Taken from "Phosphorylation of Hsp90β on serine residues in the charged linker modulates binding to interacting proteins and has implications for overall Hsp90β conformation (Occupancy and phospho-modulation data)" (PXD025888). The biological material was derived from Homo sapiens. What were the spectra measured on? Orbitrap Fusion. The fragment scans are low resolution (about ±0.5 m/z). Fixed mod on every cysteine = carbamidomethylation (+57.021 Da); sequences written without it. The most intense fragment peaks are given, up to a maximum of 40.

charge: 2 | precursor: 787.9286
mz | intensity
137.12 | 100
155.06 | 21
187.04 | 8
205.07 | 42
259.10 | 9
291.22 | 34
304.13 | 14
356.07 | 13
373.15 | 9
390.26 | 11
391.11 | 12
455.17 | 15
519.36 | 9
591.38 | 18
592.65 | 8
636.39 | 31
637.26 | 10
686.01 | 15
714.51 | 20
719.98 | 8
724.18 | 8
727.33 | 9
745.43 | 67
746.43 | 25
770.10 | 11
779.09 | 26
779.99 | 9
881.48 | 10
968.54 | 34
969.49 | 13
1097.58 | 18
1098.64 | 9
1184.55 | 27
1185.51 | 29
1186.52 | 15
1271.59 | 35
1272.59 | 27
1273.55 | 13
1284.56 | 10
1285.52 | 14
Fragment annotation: 155.06 y1; 291.22 y2; 390.26 y3; 519.36 y4; 745.43 y6; 881.48 y7; 968.54 y8; 1097.58 y9; 1184.55 y10; 1271.59 y11; 636.39 y11++; 686.01 y12++; 714.51 y13++; 205.07 b2; 304.13 b3; 391.11 b4; 1185.51 b11; 1284.56 b12; 137.12 y1-H2O; 727.33 y6-H2O; 187.04 b2-H2O; 373.15 b4-H2O; 779.09 p-H2O++; 746.43 y6 13C; 969.49 y8 13C; 1098.64 y9 13C; 1186.52 b11 13C; 1272.59 y11 13C
Peptide candidates:
1. FGVSSESK[+8.0142]PEEVK[+8.0142]K[+8.0142], confident, 99%
Molecular formula: C50[13C]18H111N11[15N]6O24
Calculated monoisotopic mass: 1573.8414 Da
Precursor error: +0.8 ppm
Explained intensity: 83%
Cleavages seen: 12 of 13
Order taken from the database: P9-E10